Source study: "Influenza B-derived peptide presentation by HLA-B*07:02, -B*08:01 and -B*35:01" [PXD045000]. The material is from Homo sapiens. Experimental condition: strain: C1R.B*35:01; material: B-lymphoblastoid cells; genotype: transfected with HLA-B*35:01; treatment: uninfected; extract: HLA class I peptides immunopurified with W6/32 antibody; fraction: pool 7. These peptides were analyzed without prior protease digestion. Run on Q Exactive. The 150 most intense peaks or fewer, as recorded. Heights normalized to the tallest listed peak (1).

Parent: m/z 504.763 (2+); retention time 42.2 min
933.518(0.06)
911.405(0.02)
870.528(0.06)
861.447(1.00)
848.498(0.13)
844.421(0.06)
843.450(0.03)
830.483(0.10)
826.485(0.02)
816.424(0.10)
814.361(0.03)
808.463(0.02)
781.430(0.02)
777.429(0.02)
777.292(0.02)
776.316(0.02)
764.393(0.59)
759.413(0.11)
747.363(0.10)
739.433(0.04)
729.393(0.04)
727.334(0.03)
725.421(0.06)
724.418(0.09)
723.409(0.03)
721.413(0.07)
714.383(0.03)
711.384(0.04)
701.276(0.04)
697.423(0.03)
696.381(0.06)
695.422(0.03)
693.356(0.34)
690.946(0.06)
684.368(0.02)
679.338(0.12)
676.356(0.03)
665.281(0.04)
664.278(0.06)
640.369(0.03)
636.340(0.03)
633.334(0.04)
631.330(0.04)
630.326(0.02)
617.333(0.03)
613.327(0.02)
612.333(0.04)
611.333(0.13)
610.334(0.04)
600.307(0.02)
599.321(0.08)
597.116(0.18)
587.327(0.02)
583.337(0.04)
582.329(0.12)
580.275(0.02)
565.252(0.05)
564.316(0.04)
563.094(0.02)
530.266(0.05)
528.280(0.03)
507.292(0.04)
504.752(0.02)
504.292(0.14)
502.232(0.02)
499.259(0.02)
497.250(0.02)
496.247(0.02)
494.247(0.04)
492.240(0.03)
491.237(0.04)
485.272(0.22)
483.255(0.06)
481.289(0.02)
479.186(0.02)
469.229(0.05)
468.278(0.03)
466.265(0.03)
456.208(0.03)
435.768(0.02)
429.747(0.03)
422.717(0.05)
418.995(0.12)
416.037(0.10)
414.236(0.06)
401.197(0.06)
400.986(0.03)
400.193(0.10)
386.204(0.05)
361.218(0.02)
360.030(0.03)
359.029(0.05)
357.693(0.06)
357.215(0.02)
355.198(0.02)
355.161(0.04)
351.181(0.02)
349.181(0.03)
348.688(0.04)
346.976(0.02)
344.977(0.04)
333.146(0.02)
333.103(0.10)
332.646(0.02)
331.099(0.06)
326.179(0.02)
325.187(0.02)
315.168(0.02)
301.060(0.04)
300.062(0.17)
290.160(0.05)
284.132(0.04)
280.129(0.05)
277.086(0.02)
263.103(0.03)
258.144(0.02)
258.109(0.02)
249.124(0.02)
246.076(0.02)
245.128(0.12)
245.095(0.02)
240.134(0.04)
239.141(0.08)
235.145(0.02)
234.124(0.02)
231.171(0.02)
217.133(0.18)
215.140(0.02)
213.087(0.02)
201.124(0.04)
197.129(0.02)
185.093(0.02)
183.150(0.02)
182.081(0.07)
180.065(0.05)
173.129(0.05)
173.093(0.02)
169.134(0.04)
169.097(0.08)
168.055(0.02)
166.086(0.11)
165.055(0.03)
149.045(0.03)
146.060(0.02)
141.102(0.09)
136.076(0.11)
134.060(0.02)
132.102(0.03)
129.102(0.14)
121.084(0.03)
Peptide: FPAGEKVNF
Confidence: almost certain, 99%
Other possibilities: none
Mods: none; Formula: C48H69N11O13; Calculated monoisotopic mass: 1007.5076 Da; Protein match: SLAM family member 6 (SLAMF6, Q96DU3); Location: 44-52; Measured neutral mass: 1007.511 Da
Assignments:
166.09	y(1)
280.13	y(2)
507.29	y(4)
636.34	y(5)
693.36	y(6)
764.39	y(7)
861.45	y(8)
245.13	b(2)
502.23	b(5)
630.33	b(6)
729.39	b(7)
263.10	y(2)-NH3
747.36	y(7)-NH3
844.42	y(8)-NH3
422.72	y(8)-NH3^2+
711.38	b(7)-H2O
217.13	a(2)
496.25	parent-NH3^2+
258.11	int. AGE
315.17	int. GEK
355.16	int. PAGE
357.22	int. EKV
386.20	int. AGEK
414.24	int. GEKV
483.26	int. PAGEK
582.33	int. PAGEKV
583.34	int. PAGEKV isotope